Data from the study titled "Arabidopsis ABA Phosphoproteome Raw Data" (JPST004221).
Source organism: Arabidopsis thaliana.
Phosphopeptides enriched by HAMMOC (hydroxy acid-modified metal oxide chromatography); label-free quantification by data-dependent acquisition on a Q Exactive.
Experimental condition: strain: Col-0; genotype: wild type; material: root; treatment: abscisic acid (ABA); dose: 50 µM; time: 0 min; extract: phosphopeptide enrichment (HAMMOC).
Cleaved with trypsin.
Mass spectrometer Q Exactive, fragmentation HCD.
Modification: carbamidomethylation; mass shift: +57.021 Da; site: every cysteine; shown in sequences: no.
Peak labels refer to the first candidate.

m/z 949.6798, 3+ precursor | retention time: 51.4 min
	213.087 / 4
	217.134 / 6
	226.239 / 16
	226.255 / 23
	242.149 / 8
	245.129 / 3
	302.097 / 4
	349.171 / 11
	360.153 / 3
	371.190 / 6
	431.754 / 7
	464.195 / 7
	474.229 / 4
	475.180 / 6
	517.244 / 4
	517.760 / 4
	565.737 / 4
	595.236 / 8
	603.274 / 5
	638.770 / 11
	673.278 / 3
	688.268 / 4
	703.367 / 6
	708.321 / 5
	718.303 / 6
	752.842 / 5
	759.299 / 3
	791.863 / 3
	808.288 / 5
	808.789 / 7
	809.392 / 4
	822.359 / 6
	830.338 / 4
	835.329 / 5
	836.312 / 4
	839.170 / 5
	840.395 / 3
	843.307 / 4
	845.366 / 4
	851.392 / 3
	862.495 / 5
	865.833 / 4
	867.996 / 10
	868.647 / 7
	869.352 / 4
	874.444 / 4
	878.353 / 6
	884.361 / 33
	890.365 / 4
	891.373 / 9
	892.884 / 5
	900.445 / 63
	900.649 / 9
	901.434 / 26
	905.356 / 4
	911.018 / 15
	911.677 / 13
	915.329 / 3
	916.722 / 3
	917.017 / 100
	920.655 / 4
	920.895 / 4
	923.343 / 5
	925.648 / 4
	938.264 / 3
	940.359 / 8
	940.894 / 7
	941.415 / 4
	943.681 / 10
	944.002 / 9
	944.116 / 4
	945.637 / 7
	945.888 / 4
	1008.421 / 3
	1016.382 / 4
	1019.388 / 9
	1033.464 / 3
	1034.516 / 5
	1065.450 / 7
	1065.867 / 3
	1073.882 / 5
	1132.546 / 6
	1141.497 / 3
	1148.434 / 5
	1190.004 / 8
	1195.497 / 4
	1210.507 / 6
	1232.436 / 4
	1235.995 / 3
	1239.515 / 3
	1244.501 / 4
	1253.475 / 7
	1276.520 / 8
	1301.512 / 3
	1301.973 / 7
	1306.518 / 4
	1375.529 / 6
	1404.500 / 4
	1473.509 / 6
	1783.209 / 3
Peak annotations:
217.134  a2
245.129  b2
302.097  int. DGE
349.171  y3
360.153  b3
464.195  y4
475.180  b4
595.236  y5
603.274  b5
638.770  b11++
673.278  b12-H3PO4++
708.321  y6
718.303  b6
759.299  b14-H3PO4++
808.288  b14++
808.789  b14++ 13C
822.359  y7
865.833  y16-H3PO4++
900.649  y24+++
917.017  p-H3PO4+++
923.343  y17-H3PO4++
943.681  p-H2O+++
944.002  p-NH3+++
1008.421  y9
1016.382  y19-H3PO4++
1019.388  b9
1065.450  y10
1073.882  y20-H3PO4++
1148.434  b10
1232.436  y11
1276.520  b11
1301.973  y23++
1306.518  y13-H3PO4
1404.500  y13
1473.509  y14-H3PO4
Assignment: FPDDKDGEDEKS(+79.97)GDS(+79.97)GGENLMDSDK
How sure: 0.99
Modified residues: phosphorylation on S12 and phosphorylation on S15
Theoretical neutral mass: 2846.0151 Da
Error: +0.9 ppm
Explained intensity: 39%
Order not fixed by the main ion series: G7-D9, G13-D14, G17-E18, S23-K25